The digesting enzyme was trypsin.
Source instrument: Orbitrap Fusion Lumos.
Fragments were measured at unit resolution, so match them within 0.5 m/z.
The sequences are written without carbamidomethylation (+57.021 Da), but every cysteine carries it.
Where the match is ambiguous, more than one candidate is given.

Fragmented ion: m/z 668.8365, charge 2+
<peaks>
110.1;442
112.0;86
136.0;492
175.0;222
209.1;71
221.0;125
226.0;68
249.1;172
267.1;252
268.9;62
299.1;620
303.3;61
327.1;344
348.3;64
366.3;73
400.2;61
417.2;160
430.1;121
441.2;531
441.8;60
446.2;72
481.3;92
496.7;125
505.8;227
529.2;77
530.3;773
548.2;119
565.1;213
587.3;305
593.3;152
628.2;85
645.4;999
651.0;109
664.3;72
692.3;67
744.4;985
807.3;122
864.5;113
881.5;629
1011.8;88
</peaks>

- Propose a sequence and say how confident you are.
  YYEHVDINKR 0.99

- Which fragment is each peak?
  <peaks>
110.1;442 imm. H
112.0;86 unassigned
136.0;492 unassigned
175.0;222 y1
209.1;71 unassigned
221.0;125 unassigned
226.0;68 unassigned
249.1;172 unassigned
267.1;252 unassigned
268.9;62 unassigned
299.1;620 a2
303.3;61 y2
327.1;344 b2
348.3;64 unassigned
366.3;73 unassigned
400.2;61 y3-NH3
417.2;160 y3
430.1;121 unassigned
441.2;531 y7++
441.8;60 unassigned
446.2;72 unassigned
481.3;92 unassigned
496.7;125 unassigned
505.8;227 y8++
529.2;77 unassigned
530.3;773 y4
548.2;119 unassigned
565.1;213 unassigned
587.3;305 y9++
593.3;152 b4
628.2;85 unassigned
645.4;999 y5
651.0;109 unassigned
664.3;72 a5
692.3;67 b5
744.4;985 y6
807.3;122 b6
864.5;113 y7-NH3
881.5;629 y7
1011.8;88 unassigned
</peaks>

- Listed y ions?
  y1, y2, y3, y4, y5, y6, y7, y8 and y9.